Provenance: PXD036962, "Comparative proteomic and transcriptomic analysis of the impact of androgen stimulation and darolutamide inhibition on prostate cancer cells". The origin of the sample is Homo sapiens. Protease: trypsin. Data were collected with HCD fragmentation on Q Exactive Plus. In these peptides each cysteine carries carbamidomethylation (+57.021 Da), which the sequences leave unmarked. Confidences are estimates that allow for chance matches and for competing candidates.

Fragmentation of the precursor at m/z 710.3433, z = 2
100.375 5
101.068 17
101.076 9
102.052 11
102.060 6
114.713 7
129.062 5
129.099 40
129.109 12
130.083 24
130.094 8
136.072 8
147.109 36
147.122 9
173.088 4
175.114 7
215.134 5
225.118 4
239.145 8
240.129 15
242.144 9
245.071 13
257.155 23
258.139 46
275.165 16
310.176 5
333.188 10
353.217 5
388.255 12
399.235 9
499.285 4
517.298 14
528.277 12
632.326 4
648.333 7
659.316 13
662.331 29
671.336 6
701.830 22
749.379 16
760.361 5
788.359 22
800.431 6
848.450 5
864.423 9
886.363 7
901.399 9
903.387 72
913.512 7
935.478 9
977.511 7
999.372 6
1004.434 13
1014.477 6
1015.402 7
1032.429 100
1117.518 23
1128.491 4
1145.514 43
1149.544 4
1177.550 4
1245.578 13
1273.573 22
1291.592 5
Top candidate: RIEEMEDELQK (confidence 99%)
Chemical formula: C58H98N16O23S
Monoisotopic mass: 1418.6711 Da
Precursor error: +0.6 ppm
Bonds covered: 8 of 10
Protein: Transport and Golgi organization protein 1 homolog (MIA3, Q5JRA6)
Residues: 1572-1582
Order taken from the database: R1-E3
Fragment assignments: y3 (388.255); b3 (399.235); y4-H2O (499.285); y4 (517.298); b4 (528.277); y5 (632.326); b5 (659.316); p-NH3^2+ (701.830); a6 (760.361); b6 (788.359); b7-NH3 (886.363); b7 (903.387); a8 (1004.434); b8-NH3 (1015.402); b8 (1032.429); a9 (1117.518); b9-NH3 (1128.491); b9 (1145.514); a10 (1245.578); b10 (1273.573)